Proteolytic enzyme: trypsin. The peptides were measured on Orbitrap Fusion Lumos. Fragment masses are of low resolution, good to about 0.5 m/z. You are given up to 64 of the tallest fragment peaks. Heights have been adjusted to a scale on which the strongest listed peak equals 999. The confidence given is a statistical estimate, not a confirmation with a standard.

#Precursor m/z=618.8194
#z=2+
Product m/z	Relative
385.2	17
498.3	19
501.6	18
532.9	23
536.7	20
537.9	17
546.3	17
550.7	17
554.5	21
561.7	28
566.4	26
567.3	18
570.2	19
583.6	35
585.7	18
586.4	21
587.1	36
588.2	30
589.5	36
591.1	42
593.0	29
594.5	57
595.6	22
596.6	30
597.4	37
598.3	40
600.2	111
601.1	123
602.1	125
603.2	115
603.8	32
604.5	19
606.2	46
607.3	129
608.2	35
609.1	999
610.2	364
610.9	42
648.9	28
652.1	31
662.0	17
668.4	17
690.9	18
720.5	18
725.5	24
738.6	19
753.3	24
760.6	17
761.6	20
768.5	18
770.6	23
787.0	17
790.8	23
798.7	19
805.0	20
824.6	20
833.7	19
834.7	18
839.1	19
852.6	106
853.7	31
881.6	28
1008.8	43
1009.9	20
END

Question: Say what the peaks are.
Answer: 852.6 y7 | 1008.8 y9 +GV | 600.2 b6 | 853.7 y7 isotope | 1009.9 y9 isotope

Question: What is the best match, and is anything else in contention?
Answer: NNGVNTTFTIR
Est. probability: 95%

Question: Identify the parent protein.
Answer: Ribosomal protein L19 (SELMODRAFT_7730, D8QXF3), residues 46 to 56.

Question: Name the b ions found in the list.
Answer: b6.

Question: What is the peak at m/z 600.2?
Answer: m/z 600.2 represents b6, namely the first 6 residues (NNGVNT), charge 1+.